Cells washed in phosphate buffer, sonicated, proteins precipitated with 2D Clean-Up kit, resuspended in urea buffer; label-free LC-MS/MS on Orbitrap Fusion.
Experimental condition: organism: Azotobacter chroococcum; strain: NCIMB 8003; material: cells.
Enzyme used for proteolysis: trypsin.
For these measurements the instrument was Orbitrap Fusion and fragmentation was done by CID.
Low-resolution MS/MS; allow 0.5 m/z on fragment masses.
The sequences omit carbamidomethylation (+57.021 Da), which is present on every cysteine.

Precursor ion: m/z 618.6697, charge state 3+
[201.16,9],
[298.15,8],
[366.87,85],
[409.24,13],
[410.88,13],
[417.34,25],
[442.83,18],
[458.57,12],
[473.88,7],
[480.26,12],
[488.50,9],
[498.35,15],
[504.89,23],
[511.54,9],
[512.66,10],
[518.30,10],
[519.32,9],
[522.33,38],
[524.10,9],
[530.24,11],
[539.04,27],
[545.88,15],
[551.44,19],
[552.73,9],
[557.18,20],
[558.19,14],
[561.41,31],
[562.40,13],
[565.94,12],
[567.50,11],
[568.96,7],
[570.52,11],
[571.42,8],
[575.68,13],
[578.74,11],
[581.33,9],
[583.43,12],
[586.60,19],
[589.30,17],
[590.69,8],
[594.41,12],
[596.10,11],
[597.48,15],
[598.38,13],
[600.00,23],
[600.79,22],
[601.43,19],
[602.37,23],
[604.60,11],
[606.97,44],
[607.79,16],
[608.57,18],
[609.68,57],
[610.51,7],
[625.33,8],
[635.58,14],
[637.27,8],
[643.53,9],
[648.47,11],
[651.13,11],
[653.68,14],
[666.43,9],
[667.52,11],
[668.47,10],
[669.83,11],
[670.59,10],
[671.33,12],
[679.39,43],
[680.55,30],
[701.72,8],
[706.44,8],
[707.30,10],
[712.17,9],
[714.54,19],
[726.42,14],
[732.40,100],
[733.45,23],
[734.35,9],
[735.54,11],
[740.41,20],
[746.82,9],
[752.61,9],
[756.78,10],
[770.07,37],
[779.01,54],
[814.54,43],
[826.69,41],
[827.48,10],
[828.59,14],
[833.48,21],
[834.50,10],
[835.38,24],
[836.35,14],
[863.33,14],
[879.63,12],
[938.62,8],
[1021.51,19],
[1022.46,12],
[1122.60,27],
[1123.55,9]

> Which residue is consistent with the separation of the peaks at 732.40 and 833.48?
Peak-to-peak difference 101.08; matches threonine (T), residue mass 101.05.

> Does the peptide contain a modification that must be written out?
Yes. Modification entry: oxidation on M15.

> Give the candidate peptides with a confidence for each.
  AIISLTDSGYTPLIM[Oxidation]SR [99%]

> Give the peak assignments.
- 409.24: y3 +M[Oxidation]SR
- 522.33: y4 +I
- 732.40: y6 +PL
- 366.87: y6 2+
- 833.48: y7 +T
- 735.54: y13 2+
- 779.01: y14 2+ +S
- 835.38: y15 2+ +I
- 298.15: b3 +AII
- 498.35: b5 +SL
- 1021.51: b10
- 511.54: b10 2+
- 1122.60: b11 +T
- 770.07: y14-H2O 2+
- 733.45: y6 M+1
- 834.50: y7 M+1
- 1022.46: b10 M+1
- 1123.55: b11 M+1